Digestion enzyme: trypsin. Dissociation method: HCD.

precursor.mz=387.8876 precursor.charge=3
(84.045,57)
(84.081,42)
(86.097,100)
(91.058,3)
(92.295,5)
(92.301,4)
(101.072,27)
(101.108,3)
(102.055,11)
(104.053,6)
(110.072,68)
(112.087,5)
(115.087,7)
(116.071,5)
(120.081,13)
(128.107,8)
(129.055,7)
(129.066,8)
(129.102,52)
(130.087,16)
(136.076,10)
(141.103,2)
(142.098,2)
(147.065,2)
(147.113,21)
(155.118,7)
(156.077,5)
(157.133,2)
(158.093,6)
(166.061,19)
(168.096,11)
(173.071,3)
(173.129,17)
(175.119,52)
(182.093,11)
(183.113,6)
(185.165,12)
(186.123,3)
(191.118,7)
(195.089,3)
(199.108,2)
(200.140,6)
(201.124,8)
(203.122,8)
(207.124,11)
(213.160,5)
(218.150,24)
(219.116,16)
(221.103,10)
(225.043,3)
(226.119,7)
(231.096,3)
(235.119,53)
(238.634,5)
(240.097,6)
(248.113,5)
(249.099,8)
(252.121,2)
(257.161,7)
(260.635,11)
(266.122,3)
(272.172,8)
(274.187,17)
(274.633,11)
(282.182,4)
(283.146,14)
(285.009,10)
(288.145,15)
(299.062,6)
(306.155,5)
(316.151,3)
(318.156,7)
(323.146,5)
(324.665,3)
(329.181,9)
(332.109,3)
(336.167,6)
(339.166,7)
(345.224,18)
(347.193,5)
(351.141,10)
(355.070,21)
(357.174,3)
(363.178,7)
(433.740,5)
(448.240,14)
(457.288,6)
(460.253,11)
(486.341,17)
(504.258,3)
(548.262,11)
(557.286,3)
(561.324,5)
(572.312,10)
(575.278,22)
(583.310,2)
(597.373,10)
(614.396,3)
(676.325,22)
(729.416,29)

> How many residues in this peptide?
Length: 10 residues.

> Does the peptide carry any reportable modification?
No modification to report.

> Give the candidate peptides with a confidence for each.
PQHGQQVLVR
ID confidence: 98%

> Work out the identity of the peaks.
{"imm. Q-17": 84.05, "imm. L/I": 86.10, "imm. Q": 101.07, "imm. H": 110.07, "imm. R-17": 112.09, "y(1)-17": 158.09, "y(1)": 175.12, "b(3)^2": 182.09, "b(2)": 226.12, "y(2)-17": 257.16, "b(5)-17^2": 266.12, "y(2)": 274.19, "b(5)^2": 274.63, "int QHG": 323.15, "b(3)": 363.18, "y(4)": 486.34, "b(5)": 548.26, "y(5)-17": 597.37, "y(5)": 614.40, "b(6)": 676.33}

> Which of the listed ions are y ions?
y1, y2, y4 and y5.

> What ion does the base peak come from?
At m/z 86.097 the ion is imm. L/I, which denotes the immonium ion of leucine or isoleucine.

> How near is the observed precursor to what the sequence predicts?
A theoretical m/z of 387.8878 puts the error at -0.4 ppm.